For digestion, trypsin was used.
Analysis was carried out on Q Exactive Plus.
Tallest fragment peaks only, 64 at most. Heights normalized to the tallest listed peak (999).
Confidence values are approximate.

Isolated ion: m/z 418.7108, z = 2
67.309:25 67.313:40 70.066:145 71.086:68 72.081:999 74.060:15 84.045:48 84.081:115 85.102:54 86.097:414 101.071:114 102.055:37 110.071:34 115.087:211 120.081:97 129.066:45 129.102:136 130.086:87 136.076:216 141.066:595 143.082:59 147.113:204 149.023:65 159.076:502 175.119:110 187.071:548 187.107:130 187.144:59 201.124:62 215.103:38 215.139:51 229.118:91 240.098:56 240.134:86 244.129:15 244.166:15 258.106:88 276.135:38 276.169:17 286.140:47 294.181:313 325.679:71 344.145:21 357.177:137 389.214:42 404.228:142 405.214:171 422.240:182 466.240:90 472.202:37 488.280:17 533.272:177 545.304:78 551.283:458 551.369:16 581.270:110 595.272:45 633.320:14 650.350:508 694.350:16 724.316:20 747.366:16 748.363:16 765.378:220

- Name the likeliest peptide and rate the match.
  * ADVEQFK | 99%

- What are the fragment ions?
  72.081 V immonium, 187.071 b2, 650.350 y5, 159.076 a2, 551.283 y4, 294.181 y2, 765.378 y6, 147.113 y1, 422.240 y3, 533.272 y4-H2O, 405.214 y3-NH3, 404.228 y3-H2O, 357.177 int VEQ, 129.102 y1-H2O, 187.107 int DV-CO, 84.081 K-NH3 immonium, 101.071 Q immonium, 120.081 F immonium, 229.118 int VE, 258.106 int EQ, 130.086 y1-NH3, 325.679 y5 2+, 201.124 int VE-CO, 240.098 int EQ-H2O, 84.045 E-H2O immonium, 286.140 b3, 215.103 int DV, 276.135 int QF, 102.055 E immonium, 472.202 int DVEQ, 344.145 int DVE, 276.169 y2-H2O, 747.366 y6-H2O, 633.320 y5-NH3

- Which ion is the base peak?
  The peak at m/z 72.081 comes from V immonium, that is, the immonium ion of valine.

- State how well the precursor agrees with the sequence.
  Calculated m/z 418.7111 implies an error of -0.6 ppm.

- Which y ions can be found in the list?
  y1, y2, y3, y4, y5 and y6.

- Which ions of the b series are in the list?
  b2 and b3.